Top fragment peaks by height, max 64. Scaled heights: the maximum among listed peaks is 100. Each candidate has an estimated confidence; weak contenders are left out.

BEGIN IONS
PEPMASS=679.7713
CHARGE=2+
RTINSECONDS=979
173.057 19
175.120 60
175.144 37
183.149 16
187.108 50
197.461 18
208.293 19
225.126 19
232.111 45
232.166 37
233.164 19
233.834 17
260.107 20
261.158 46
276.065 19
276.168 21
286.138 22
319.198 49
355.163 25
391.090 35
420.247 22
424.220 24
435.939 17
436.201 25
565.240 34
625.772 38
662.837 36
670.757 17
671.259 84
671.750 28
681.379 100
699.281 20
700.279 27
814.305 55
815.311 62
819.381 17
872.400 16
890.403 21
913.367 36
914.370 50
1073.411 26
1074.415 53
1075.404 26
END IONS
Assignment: DGLC[+57.0215]VDC[+57.0215]DYNK
Posterior probability: 0.99
PTMs: carbamidomethylation on C4 and carbamidomethylation on C7; Molecular formula: C54H83N15O22S2; Monoisotopic mass: 1357.5279 Da; Mass error: +0.1 ppm; Matched intensity: 27%; Backbone bonds with an ion: 7 of 10; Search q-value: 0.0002; Protein: Lipase I (LIPI, M3YGZ2); Precursor neutral mass: 1357.528 Da
Interpreted peaks:
| m/z | ion |
|---|---|
| 173.06 | b2 |
| 261.16 | y2 |
| 286.14 | b3 |
| 391.09 | internal DC[+57.0215]D |
| 424.22 | y3 |
| 670.76 | precursor-H2O^2 |
| 671.26 | precursor-NH3^2 |
| 699.28 | y5 |
| 814.31 | y6 |
| 913.37 | y7 |
| 1073.41 | y8 |

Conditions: The origin of the sample is Mustela nigripes. Recorded for this sample: material: semen (pooled by diet group); method: C18 nanoLC 60 min, Orbitrap Exploris 480, data-dependent acquisition. The protease used was trypsin.